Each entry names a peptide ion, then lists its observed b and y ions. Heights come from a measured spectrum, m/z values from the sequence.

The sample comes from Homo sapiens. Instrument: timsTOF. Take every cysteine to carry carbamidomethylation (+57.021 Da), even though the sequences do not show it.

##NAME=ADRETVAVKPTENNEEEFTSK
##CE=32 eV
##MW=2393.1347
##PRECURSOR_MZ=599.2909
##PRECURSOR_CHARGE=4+
|m/z (Th)|relative abundance %|ion|
|---:|---:|---:|
|234.145|81|y2|
|335.193|82|y3|
|372.188|73|b7^2|
|472.215|51|b4|
|482.261|61|y4|
|534.296|60|b10^2|
|573.263|92|b5|
|611.304|73|y5|
|649.341|18|b12^2|
|672.331|100|b6|
|706.362|55|b13^2|
|740.346|20|y6|
|743.368|88|b7|
|763.384|53|b14^2|
|776.860|65|y13^2|
|842.437|97|b8|
|861.913|87|y15^2|
|869.389|92|y7|
|970.532|25|b9|

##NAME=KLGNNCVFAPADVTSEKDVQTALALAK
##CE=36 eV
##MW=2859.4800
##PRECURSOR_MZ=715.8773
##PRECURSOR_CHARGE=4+
|m/z (Th)|relative abundance %|ion|
|---:|---:|---:|
|218.150|43|y2|
|331.234|58|y3|
|402.271|46|y4|
|413.251|41|b4|
|467.234|23|b8^2|
|515.355|26|y5|
|527.294|41|b5|
|551.279|41|b10^2|
|579.348|46|y11^2|
|586.392|71|y6|
|643.869|28|y12^2|
|644.311|25|b12^2|
|687.324|92|b6|
|687.385|35|y13^2|
|687.440|40|y7|
|737.909|97|y14^2|
|786.393|34|b7|
|787.443|41|y15^2|
|815.499|47|y8|
|844.957|46|y16^2|
|880.475|48|y17^2|
|914.567|48|y9|
|929.002|100|y18^2|
|933.461|39|b8|
|964.520|39|y19^2|
|973.967|29|b18^2|
|1004.498|59|b9|
|1029.594|21|y10|
|1038.055|63|y20^2|
|1157.689|30|y11|
|1172.588|6|b11|

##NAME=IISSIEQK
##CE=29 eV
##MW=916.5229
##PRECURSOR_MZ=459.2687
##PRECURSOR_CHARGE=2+
|m/z (Th)|relative abundance %|ion|
|---:|---:|---:|
|227.175|3|b2|
|275.171|7|y2|
|314.207|5|b3|
|404.214|28|y3|
|517.298|14|y4|
|604.330|15|y5|
|691.362|100|y6|
|804.446|24|y7|

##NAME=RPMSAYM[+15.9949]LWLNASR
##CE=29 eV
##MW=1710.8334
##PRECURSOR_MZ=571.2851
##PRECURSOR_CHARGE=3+
|m/z (Th)|relative abundance %|ion|
|---:|---:|---:|
|353.671|89|b6^2|
|427.188|100|b7^2|
|447.231|17|y4|
|543.271|61|b5|
|560.315|89|y5|
|706.334|26|b6|
|746.394|81|y6|
|853.370|8|b7|
|859.478|37|y7|
|966.454|21|b8|

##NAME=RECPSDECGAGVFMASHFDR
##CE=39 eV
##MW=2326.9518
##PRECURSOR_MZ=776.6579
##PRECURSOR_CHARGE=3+
|m/z (Th)|relative abundance %|ion|
|---:|---:|---:|
|290.146|26|y2|
|331.156|45|y5^2|
|366.675|28|y6^2|
|373.150|8|b6^2|
|432.195|34|y7^2|
|437.214|52|y3|
|437.672|37|b7^2|
|446.182|24|b3|
|505.729|21|y8^2|
|543.234|12|b4|
|546.198|31|b9^2|
|555.263|24|y9^2|
|574.273|37|y4|
|581.716|14|b10^2|
|583.774|35|y10^2|
|610.227|51|b11^2|
|619.293|32|y11^2|
|630.266|18|b5|
|647.803|21|y12^2|
|659.761|24|b12^2|
|661.305|29|y5|
|727.819|27|y13^2|
|732.342|49|y6|
|733.295|12|b13^2|
|745.293|35|b6|
|849.854|17|y15^2|
|863.383|38|y7|
|874.336|44|b7|
|941.896|9|y17^2|
|1010.451|100|y8|
|1034.367|11|b8|
|1077.427|23|b19^2|
|1091.388|38|b9|
|1109.520|28|y9|
|1162.425|16|b10|
|1166.541|3|y10|
|1219.447|25|b11|
|1237.578|9|y11|
|1318.515|14|b12|
|1465.583|20|b13|

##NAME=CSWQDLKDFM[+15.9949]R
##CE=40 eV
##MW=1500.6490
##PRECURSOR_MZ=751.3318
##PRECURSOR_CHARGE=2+
|m/z (Th)|relative abundance %|ion|
|---:|---:|---:|
|248.070|30|b2|
|434.149|88|b3|
|469.223|55|y3|
|584.250|67|y4|
|677.235|100|b5|
|712.345|62|y5|
|825.429|75|y6|
|940.456|80|y7|
|1033.441|67|b8|
|1068.514|76|y8|

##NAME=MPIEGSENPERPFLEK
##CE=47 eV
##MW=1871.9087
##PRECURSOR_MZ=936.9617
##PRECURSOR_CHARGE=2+
|m/z (Th)|relative abundance %|ion|
|---:|---:|---:|
|389.239|73|y3|
|471.227|82|b4|
|528.249|33|b5|
|615.281|79|b6|
|633.361|80|y5|
|744.323|23|b7|
|789.462|46|y6|
|858.366|37|b8|
|1015.557|100|y8|
|1084.462|31|b10|
|1129.600|56|y9|
|1240.563|91|b11|
|1402.696|22|y12|